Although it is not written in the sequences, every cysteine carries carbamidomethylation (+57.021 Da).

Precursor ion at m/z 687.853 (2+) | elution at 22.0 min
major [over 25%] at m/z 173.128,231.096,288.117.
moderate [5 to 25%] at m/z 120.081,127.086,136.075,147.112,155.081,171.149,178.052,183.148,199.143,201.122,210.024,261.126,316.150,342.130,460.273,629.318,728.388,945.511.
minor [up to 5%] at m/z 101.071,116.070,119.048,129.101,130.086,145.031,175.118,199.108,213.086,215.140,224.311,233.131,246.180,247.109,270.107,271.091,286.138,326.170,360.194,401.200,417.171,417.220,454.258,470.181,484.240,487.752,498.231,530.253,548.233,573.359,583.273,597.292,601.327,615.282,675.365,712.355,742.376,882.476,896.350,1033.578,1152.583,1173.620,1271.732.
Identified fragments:
231.096	y2
288.117	y3
171.149	a2
120.081	imm. F
199.143	b2
155.081	int(GP)
127.086	int(GP-CO)
728.388	b7
261.126	int(M[+15.9949]L)
597.292	b6-H2O
548.233	y5
401.200	y4
233.131	int(M[+15.9949]L-CO)
247.109	int(VM[+15.9949])
326.170	int(PDL)
213.086	y2-H2O
270.107	y3-H2O
360.194	int(LVM[+15.9949])
484.240	y5-CH4SO
742.376	y7-H2O
Candidates, best first:
#1 VVFGPDLVM[+15.9949]LGPD - 99%
Theoretical neutral mass: 1373.6901 Da
Intensity explained: 53%
Bond coverage: 6 of 12
Protein's organism: Dictyostelium discoideum
Precursor neutral mass: 1373.691 Da
Residues the ladder does not order: F3-L7, P12-D13

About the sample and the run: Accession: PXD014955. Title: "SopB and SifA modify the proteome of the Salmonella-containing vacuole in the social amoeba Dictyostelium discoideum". Organisms in this study: Dictyostelium discoideum and Salmonella enterica subsp. enterica serovar Typhimurium str. 14028S. The sample: fraction: gel slice 5. Protein digestion was performed with trypsin. The instrument was Q Exactive, and the fragmentation method was HCD.